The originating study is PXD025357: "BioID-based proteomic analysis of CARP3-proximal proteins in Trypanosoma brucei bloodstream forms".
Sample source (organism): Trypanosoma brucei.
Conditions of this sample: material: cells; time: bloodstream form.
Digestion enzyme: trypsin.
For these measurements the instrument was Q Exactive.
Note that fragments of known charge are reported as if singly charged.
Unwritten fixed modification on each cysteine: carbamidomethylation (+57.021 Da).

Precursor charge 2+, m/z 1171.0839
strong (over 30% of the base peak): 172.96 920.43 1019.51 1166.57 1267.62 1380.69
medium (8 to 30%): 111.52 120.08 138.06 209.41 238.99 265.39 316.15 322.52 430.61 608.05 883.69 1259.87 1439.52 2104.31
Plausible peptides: {"VDTFEQQILTFVNNANANFR": "highly likely, 90%"}
Modified residues: none | Calculated mass: 2340.1499 Da | Precursor mass error: +1.4 ppm | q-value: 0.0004 | Taxon: Trypanosoma brucei | Stretches of unproven order: V1-T3, F4-I8, N13-R20
Fragment ions:
120.08 → immonium F
316.15 → b3
920.43 → y8
1019.51 → y9
1166.57 → y10
1267.62 → y11
1380.69 → y12